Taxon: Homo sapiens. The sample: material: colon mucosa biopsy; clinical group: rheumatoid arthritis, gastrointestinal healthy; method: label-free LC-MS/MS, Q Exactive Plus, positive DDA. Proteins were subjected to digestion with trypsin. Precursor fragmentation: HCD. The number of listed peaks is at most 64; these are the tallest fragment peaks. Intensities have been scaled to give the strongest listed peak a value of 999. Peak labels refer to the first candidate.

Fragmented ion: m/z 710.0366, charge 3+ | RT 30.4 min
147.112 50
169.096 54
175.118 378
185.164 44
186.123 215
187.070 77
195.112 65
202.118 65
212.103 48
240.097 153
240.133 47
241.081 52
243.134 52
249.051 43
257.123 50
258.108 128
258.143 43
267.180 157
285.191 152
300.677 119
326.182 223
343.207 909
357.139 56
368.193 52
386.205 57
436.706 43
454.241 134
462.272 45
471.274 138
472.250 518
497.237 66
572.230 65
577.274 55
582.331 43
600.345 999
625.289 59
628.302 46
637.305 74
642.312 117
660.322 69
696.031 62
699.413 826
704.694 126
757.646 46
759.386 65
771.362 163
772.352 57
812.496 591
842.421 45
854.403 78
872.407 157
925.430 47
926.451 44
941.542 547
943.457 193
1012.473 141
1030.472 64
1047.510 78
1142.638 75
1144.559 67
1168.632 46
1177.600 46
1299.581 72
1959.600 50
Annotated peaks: int. PA = 169.096, y1 = 175.118, int. GE = 187.070, int. EQ-H2O = 240.097, b3-NH3 = 240.133, int. EL = 243.134, int. QQ = 257.123, int. EQ = 258.108, int. KE = 258.143, y5^2 = 300.677, y3-NH3 = 326.182, y3 = 343.207, b4-H2O = 368.193, b4 = 386.205, b8^2 = 436.706, y4-H2O = 454.241, y8-H2O^2 = 462.272, y8^2 = 471.274, y4 = 472.250, b5-NH3 = 497.237, y5-H2O = 582.331, y5 = 600.345, b6-NH3 = 625.289, b6 = 642.312, y6 = 699.413, b7 = 771.362, y7 = 812.496, b8-H2O = 854.403, b8 = 872.407, b9-H2O = 925.430, y8 = 941.542, b9 = 943.457, b10-H2O = 1012.473, b10 = 1030.472, y10-NH3 = 1168.632, b12-NH3 = 1299.581
Shortlist:
- KAGEQQETASR[Deamidated]ELVKEPAR, 99%
PTMs: citrullination on R11; Formula: C88H150N28O33; From protein: Nuclear mitotic apparatus protein 1 (NUMA1, Q14980); Residues: 925-943; Taxon: Homo sapiens; Observed mass: 2127.088 Da